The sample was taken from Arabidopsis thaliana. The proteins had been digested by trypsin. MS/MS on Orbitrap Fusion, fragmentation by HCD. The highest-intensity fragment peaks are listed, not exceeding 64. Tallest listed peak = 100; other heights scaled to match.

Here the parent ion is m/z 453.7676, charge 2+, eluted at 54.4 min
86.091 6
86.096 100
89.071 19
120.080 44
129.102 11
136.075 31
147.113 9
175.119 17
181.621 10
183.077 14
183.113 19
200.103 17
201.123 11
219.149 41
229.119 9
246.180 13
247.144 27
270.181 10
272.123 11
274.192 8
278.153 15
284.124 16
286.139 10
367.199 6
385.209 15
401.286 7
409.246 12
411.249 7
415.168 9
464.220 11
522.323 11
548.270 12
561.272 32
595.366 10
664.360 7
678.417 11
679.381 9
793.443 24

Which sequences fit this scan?
- IDGVLYVK (prob. 0.98)

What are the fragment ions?
147.113 y1 | 246.180 y2 | 409.246 y3 | 522.323 y4 | 678.417 y6 | 793.443 y7 | 229.119 b2 | 286.139 b3 | 385.209 b4 | 129.102 y1-H2O | 367.199 b4-H2O | 201.123 a2 | 270.181 internal GVL | 272.123 internal DGV | 86.096 immonium L/I | 136.075 immonium Y

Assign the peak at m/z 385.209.
The signal at m/z 385.209 corresponds to b4, namely the first 4 residues (IDGV), charge 1+.

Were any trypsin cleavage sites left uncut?
No site was missed.

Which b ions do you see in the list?
b2, b3 and b4.

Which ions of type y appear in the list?
y1, y2, y3, y4, y6 and y7.